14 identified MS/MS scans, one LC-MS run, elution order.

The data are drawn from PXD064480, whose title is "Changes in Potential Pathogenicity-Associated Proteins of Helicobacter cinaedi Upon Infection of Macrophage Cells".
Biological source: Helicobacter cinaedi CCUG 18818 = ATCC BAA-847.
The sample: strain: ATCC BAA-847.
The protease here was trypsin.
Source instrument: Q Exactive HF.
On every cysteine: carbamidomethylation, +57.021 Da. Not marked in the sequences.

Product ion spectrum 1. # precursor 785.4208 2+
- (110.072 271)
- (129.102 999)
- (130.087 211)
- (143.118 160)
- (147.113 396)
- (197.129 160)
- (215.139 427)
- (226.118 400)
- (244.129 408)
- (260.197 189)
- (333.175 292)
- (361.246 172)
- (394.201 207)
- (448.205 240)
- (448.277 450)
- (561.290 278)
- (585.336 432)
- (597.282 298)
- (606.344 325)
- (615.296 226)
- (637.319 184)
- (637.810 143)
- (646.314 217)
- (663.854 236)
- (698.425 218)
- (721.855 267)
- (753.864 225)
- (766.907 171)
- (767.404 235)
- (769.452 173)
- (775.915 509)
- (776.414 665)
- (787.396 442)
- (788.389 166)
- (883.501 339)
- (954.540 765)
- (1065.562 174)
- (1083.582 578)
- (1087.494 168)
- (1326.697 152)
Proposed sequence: ELDKEANALHSTLK selected as M+1
Confidence: firm, 99%
Modifications: none; Elemental formula: C67H113N19O24; Backbone bonds with an ion: 12 of 13; Protein: Sec-independent protein translocase protein TatB homolog (tatB, A0AAI8MMR4); Protein's organism: Helicobacter cinaedi
What each peak is:
ion	m/z
y(1)-H2O+	129.10
y(9)+	954.54
precursor-NH3++	776.41
y(10)+	1083.58
precursor-H2O++	775.92
y(4)+	448.28
y(5)+	585.34
a(2)+	215.14
int DK	244.13
y(1)+	147.11
y(8)+	883.50
y(11)++	606.34
b(5)-H2O+	597.28
b(10)++	561.29
imm(H)	110.07
y(12)++	663.85
b(5)+	615.30
y(6)+	698.43
b(12)-H2O++	646.31
y(1)-NH3+	130.09
y(2)+	260.20
y(10)-H2O+	1065.56
y(7)+	769.45
y(3)+	361.25
y(12)+	1326.70

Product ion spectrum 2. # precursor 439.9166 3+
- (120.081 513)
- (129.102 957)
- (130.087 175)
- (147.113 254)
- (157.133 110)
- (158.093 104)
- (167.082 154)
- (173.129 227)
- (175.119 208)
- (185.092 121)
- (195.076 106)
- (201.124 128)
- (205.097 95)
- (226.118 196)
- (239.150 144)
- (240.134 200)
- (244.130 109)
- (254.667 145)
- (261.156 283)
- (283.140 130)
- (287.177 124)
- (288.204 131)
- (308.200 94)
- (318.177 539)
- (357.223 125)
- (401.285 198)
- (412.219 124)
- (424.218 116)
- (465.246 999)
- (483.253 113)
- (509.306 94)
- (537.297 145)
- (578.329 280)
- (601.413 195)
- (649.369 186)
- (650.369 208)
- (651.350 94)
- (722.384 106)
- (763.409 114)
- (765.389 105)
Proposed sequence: QKPSINALFGNK selected as M+1
Confidence: firm, 99%
Modifications: none; Elemental formula: C59H97N17O17; Backbone bonds with an ion: 7 of 11
What each peak is:
ion	m/z
y(4)+	465.25
y(1)-H2O+	129.10
y(3)+	318.18
b(2)-H2O++	120.08
y(2)+	261.16
y(5)+	578.33
y(1)+	147.11
int SI-CO	173.13
b(6)-H2O+	650.37
b(2)-NH3+	240.13
y(6)+	649.37
y(1)-NH3+	130.09
int PS-H2O	167.08
b(2)-H2O+	239.15
int SI	201.12
int PSIN	412.22
int PS	185.09
b(4)-NH3+	424.22
y(7)+	763.41
int PSINA	483.25
y(2)-NH3+	244.13
b(7)-NH3+	722.38
int FG	205.10
b(6)-NH3+	651.35

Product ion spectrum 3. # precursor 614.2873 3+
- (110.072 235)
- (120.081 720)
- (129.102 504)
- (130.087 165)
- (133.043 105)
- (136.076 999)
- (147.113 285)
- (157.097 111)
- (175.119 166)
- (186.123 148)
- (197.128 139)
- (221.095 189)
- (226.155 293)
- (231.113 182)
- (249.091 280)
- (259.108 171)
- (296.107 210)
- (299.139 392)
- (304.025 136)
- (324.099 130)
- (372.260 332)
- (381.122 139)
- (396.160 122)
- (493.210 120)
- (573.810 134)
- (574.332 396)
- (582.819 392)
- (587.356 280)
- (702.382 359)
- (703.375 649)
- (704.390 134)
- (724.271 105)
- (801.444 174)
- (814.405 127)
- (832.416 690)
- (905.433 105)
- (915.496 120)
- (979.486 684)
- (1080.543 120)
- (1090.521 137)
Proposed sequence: YYCYGFANVDGSAPKK selected as M+1
Confidence: good, 90%
Modifications: only the fixed ones; Elemental formula: C84H118N20O25S; Backbone bonds with an ion: 6 of 15
What each peak is:
ion	m/z
imm(Y)	136.08
imm(F)	120.08
y(1)-H2O+	129.10
a(2)+	299.14
y(7)+	702.38
y(3)+	372.26
y(1)+	147.11
y(6)+	587.36
y(8)+	801.44
y(1)-NH3+	130.09
int CYG	381.12
y(9)+	915.50
imm(C(cam))	133.04

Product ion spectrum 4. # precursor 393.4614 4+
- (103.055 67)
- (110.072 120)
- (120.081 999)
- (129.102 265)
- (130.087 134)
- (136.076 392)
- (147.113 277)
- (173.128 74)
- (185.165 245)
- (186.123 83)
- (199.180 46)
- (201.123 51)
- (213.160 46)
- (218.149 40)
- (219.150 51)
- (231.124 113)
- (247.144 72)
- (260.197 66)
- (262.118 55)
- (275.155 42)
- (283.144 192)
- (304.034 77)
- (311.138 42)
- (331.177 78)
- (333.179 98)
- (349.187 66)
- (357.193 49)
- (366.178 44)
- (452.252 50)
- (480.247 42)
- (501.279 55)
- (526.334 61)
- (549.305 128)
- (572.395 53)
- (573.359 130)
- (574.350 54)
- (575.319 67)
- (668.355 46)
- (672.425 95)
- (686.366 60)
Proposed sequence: FYFNAIKHPSFAK selected as M+1
Confidence: firm, 99%
Modifications: none; Elemental formula: C78H108N18O17; Backbone bonds with an ion: 6 of 12; Protein: Methyl-accepting chemotaxis protein (HCBAA847_2185, A0AAI8MPP3); Protein's organism: Helicobacter cinaedi
What each peak is:
ion	m/z
imm(F)	120.08
imm(Y)	136.08
y(1)+	147.11
y(1)-H2O+	129.10
a(2)+	283.14
y(1)-NH3+	130.09
y(5)+	549.31
imm(H)	110.07
y(6)+	686.37
int FN	262.12
y(2)-NH3+	201.12
y(4)+	452.25
y(6)-H2O+	668.36
b(2)+	311.14
y(5)++	275.16
y(2)+	218.15

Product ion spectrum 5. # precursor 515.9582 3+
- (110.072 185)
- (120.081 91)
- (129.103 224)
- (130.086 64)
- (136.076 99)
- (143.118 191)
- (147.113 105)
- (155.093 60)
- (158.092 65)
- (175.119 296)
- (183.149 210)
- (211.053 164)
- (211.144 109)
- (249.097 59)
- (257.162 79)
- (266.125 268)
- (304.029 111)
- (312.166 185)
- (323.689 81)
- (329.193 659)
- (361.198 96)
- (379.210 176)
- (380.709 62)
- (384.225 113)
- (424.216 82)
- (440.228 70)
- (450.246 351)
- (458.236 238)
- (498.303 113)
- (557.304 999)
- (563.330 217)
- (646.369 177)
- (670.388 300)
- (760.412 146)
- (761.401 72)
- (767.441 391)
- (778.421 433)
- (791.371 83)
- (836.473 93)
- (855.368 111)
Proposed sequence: HQIALTNPLVEPGR selected as M+1
Confidence: firm, 99%
Modifications: none; Elemental formula: C68H113N21O20; Backbone bonds with an ion: 10 of 13
What each peak is:
ion	m/z
y(5)+	557.30
y(3)+	329.19
b(7)+	778.42
y(7)+	767.44
b(4)+	450.25
y(6)+	670.39
y(1)+	175.12
b(2)+	266.13
y(4)+	458.24
b(5)+	563.33
int PL-CO	183.15
y(3)-NH3+	312.17
imm(H)	110.07
b(6)-H2O+	646.37
b(3)+	379.21
b(7)-H2O+	760.41
y(7)++	384.23
int PL	211.14
b(3)-H2O+	361.20
b(6)-H2O++	323.69
b(7)-NH3+	761.40
y(4)-H2O+	440.23
y(1)-NH3+	158.09
b(7)-H2O++	380.71
b(2)-NH3+	249.10

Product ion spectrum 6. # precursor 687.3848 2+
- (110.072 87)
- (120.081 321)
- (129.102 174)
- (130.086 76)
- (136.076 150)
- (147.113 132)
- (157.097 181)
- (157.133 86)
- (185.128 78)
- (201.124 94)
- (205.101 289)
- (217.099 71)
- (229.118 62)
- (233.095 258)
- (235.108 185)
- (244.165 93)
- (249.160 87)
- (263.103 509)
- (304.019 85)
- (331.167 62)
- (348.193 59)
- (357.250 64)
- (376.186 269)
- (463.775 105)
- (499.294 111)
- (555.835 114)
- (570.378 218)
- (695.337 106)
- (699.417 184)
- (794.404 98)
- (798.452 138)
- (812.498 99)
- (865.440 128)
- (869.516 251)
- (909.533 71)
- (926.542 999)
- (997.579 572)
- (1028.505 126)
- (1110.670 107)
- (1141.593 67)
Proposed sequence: FDLAGGLEGRPIK selected as M+1
Confidence: firm, 99%
Modifications: none; Elemental formula: C62H101N17O18; Backbone bonds with an ion: 9 of 12; Protein: Glutathionespermidine synthetase (ygiC, A0AAI8MIC8); Protein's organism: Helicobacter cinaedi
What each peak is:
ion	m/z
y(9)+	926.54
y(10)+	997.58
b(2)+	263.10
imm(F)	120.08
b(3)+	376.19
y(8)+	869.52
y(5)+	570.38
a(2)+	235.11
y(6)+	699.42
y(1)-H2O+	129.10
y(1)+	147.11
y(11)++	555.84
y(10)++	499.29
y(11)+	1110.67
y(9)++	463.78
y(7)+	812.50
int DL-CO	201.12
int LA-CO	157.13
int LA	185.13
y(1)-NH3+	130.09
y(3)+	357.25
int DL	229.12
a(3)+	348.19

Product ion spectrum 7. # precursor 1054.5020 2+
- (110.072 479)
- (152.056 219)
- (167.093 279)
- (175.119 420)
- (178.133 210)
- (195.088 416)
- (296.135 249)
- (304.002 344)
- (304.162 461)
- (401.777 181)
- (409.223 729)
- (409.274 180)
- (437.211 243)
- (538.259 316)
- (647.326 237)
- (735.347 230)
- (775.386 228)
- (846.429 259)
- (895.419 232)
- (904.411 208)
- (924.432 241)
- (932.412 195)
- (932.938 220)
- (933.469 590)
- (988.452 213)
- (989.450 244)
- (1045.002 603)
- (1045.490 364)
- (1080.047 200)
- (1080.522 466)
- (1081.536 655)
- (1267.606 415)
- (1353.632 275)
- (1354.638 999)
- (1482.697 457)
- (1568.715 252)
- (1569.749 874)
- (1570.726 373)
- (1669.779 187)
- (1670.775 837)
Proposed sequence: IEGHTSQSWFSAQTLEER selected as M+2
Confidence: firm, 99%
Modifications: none; Elemental formula: C91H136N26O32; Backbone bonds with an ion: 11 of 17; Protein: OmpA-like domain-containing protein (HCBAA847_1199, A0AAI8MMS6); Protein's organism: Helicobacter cinaedi
What each peak is:
ion	m/z
y(11)+ iso1	1354.64
y(14)+ iso1	1670.78
precursor-NH3++	1045.00
y(8)+	933.47
imm(H)	110.07
y(9)+	1080.52
y(2)+	304.16
y(1)+	175.12
b(5)+	538.26
y(11)+	1353.63
y(7)+	846.43
y(13)+	1568.72
int GHT	296.14
b(4)+	437.21
y(5)+	647.33
y(15)-NH3++	895.42
b(7)-H2O+	735.35
y(6)+	775.39
y(17)-NH3++	988.45
y(16)++	932.41
y(14)+	1669.78

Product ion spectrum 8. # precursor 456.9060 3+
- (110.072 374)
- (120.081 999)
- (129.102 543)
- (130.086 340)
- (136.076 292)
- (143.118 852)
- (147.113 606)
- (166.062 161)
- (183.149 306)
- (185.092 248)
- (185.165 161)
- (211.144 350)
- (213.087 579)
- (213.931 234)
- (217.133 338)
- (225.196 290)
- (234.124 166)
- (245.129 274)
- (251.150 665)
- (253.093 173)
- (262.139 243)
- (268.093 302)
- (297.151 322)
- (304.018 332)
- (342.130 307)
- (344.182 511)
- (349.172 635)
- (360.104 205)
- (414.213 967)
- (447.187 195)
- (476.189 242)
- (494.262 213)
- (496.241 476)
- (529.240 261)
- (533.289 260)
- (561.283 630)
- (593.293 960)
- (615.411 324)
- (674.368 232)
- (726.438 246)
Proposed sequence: IHYFITPFSDK selected as M+1
Confidence: firm, 99%
Modifications: none; Elemental formula: C67H94N14O17; Backbone bonds with an ion: 9 of 10; Protein: Soluble lytic murein transglycosylase (HCBAA847_0428, A0AAI8MLF6); Protein's organism: Helicobacter cinaedi
What each peak is:
ion	m/z
imm(F)	120.08
b(3)+	414.21
y(5)+	593.29
b(2)+	251.15
y(3)+	349.17
b(4)+	561.28
y(1)+	147.11
y(1)-H2O+	129.10
y(4)+	496.24
imm(H)	110.07
y(1)-NH3+	130.09
int PF-CO	217.13
y(5)++	297.15
imm(Y)	136.08
int PF	245.13
a(4)+	533.29
y(2)+	262.14
b(5)+	674.37
int PFSD	447.19

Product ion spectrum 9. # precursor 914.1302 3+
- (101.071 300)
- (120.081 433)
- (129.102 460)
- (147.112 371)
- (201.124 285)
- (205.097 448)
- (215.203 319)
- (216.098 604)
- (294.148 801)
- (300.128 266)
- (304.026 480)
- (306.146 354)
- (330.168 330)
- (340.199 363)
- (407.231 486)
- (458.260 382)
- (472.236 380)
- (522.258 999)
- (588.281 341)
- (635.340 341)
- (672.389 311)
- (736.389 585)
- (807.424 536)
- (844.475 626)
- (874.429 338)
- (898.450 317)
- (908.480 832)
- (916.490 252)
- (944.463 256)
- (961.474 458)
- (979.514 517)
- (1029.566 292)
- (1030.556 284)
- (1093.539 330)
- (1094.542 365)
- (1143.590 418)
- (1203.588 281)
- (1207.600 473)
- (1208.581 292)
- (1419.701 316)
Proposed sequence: FGTPNKTQSLESQLNNATATIDIM(ox)K selected as M+2
Confidence: firm, 98%
Modifications: oxidation on M24; Elemental formula: C116H192N32O42S; Backbone bonds with an ion: 16 of 24; Protein: YceI-like domain protein (HCBAA847_2166, A0AAI8MQV1); Protein's organism: Helicobacter cinaedi
What each peak is:
ion	m/z
y(4)+	522.26
y(8)+	908.48
y(2)+	294.15
y(8)-CH4SO+	844.48
int QS	216.10
y(6)+	736.39
y(7)+	807.42
y(9)+	979.51
y(3)+	407.23
y(11)+	1207.60
y(1)-H2O+	129.10
b(9)+	961.47
b(2)+	205.10
imm(F)	120.08
y(4)-CH4SO+	458.26
b(9)-H2O++	472.24
y(1)+	147.11
y(10)+ iso1	1094.54
int PNK	340.20
b(3)+	306.15
y(5)+	635.34
b(8)+	874.43
int SLE	330.17
y(10)+	1093.54
y(6)-CH4SO+	672.39
imm(Q)	101.07
int SL	201.12
b(11)+	1203.59
int NNA	300.13
b(9)-NH3+	944.46

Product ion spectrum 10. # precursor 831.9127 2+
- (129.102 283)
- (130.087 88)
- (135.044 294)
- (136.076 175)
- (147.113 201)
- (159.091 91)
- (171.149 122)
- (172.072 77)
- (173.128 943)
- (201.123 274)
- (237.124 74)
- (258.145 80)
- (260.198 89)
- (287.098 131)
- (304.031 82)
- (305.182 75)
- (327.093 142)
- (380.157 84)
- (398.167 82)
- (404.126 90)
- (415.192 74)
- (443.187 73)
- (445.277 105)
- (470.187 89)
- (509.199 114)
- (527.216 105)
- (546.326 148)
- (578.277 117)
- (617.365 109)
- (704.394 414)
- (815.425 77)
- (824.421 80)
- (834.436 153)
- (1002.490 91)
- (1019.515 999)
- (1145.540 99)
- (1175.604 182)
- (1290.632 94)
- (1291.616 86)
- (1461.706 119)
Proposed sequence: SIGNDGVWESATNALK selected as M+1
Confidence: firm, 99%
Modifications: none; Elemental formula: C71H112N20O26; Backbone bonds with an ion: 11 of 15; Protein: Threonine--tRNA ligase (thrS, A0AAI8QHB7); Protein's organism: Helicobacter cinaedi
What each peak is:
ion	m/z
y(9)+	1019.52
a(2)+	173.13
y(7)+	704.39
y(1)-H2O+	129.10
b(2)+	201.12
y(1)+	147.11
y(11)+	1175.60
y(5)+	546.33
int GND	287.10
y(14)+	1461.71
y(6)+	617.37
y(4)+	445.28
y(12)+	1290.63
y(9)-NH3+	1002.49
imm(W)	159.09
b(5)-NH3+	470.19
y(2)+	260.20
y(1)-NH3+	130.09
b(3)+	258.15
int GN	172.07
y(8)-H2O+	815.43

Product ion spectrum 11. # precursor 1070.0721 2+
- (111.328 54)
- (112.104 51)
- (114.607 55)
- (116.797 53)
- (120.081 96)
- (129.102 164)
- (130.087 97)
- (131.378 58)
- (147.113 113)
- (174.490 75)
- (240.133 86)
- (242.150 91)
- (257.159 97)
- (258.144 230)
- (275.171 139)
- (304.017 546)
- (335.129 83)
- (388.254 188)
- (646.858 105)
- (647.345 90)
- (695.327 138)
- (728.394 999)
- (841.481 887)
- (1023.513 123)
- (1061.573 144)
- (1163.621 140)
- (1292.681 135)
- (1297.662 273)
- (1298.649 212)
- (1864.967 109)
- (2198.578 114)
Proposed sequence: RITELDLPPQELESEIQK selected as M+1
Confidence: good, 90%
Modifications: none; Elemental formula: C93H156N24O33; Backbone bonds with an ion: 6 of 17; Protein: Pyridoxine 5'-phosphate synthase (pdxJ, A0AAI8QHU6); Protein's organism: Helicobacter cinaedi
What each peak is:
ion	m/z
b(6)+	728.39
b(7)+	841.48
y(11)+	1297.66
y(2)-NH3+	258.14
y(3)+	388.25
y(1)-H2O+	129.10
y(2)+	275.17
b(11)+	1292.68
y(1)+	147.11
y(2)-H2O+	257.16
y(1)-NH3+	130.09
int IQ	242.15

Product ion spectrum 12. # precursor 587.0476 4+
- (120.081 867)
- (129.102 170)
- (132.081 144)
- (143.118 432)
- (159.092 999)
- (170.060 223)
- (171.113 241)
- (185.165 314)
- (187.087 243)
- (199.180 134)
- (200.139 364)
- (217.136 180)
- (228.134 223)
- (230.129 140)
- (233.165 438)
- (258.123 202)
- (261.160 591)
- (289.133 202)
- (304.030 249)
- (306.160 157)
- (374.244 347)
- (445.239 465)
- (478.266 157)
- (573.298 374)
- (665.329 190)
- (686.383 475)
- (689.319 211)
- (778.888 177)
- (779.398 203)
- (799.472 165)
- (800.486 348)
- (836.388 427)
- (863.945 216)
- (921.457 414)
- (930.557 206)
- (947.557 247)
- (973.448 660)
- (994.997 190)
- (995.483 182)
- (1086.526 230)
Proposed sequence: VAWFN(deam)GLNIDKIHFEQQER
Confidence: good, 90%
Modifications: deamidation on N5; Elemental formula: C107H157N29O31; Backbone bonds with an ion: 10 of 18; Protein: Type VI secretion protein, VC_A0114 family (HCBAA847_1601, A0AAI8QGN0); Protein's organism: Helicobacter cinaedi
What each peak is:
ion	m/z
imm(W)	159.09
imm(F)	120.08
y(7)+	973.45
a(2)+	143.12
y(6)+	836.39
y(15)++	921.46
int LN-CO	200.14
b(2)+	171.11
y(8)+	1086.53
int LN	228.13
y(14)++	863.95
y(5)+	689.32
int AW	258.12
y(16)++	995.00
y(10)++	665.33
y(12)++	778.89
int AW-CO	230.13

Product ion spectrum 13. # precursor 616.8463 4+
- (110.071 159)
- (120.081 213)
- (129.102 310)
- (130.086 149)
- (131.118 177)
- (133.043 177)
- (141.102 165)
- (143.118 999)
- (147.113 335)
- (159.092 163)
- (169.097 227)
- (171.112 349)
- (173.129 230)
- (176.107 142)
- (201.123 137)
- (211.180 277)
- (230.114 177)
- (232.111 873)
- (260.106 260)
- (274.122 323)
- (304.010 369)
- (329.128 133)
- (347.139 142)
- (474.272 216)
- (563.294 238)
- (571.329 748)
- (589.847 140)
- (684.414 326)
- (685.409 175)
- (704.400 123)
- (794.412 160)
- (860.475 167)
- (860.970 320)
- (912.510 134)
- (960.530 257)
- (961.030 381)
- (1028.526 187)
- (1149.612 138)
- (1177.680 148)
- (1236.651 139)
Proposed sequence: GLICVSITQELAHKLDLPPMVK selected as M+2
Confidence: good, 90%
Modifications: only the fixed ones; Elemental formula: C110H188N28O31S2; Backbone bonds with an ion: 9 of 21; Protein: 3,4-dihydroxy-2-butanone 4-phosphate synthase (ribB, A0AAI8MLT9); Protein's organism: Helicobacter cinaedi
What each peak is:
ion	m/z
a(2)+	143.12
y(5)+	571.33
y(17)++ iso1	961.03
b(2)+	171.11
y(1)+	147.11
y(6)+	684.41
y(15)++ iso1	860.97
y(1)-H2O+	129.10
y(17)++	960.53
y(4)+	474.27
imm(C(cam))	133.04
y(15)++	860.48
imm(H)	110.07
y(1)-NH3+	130.09
y(10)+	1177.68
int CVS	347.14
b(21)-H2O++	1149.61
y(8)+	912.51
int CVS-H2O	329.13

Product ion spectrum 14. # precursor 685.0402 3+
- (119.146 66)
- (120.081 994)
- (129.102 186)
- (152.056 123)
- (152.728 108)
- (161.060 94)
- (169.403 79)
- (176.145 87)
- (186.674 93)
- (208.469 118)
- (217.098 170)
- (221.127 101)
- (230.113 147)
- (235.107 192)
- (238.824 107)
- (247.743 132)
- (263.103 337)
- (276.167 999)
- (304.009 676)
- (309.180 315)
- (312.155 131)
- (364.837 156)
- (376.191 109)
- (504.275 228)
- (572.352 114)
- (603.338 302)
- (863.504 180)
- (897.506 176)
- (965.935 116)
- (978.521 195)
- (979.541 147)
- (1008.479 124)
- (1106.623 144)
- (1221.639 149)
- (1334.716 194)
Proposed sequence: FDLTQILDKDFLVLDTR selected as M+1
Confidence: firm, 99%
Modifications: none; Elemental formula: C94H150N22O29; Backbone bonds with an ion: 10 of 16; Protein: Cytosine-specific methyltransferase (dcm, A0AAI8QFL3); Protein's organism: Helicobacter cinaedi
What each peak is:
ion	m/z
y(2)+	276.17
imm(F)	120.08
b(2)+	263.10
y(5)+	603.34
y(4)+	504.28
y(8)+	978.52
y(11)+	1334.72
a(2)+	235.11
y(7)+	863.50
y(10)+	1221.64
int TQ	230.11
y(9)+	1106.62
b(3)+	376.19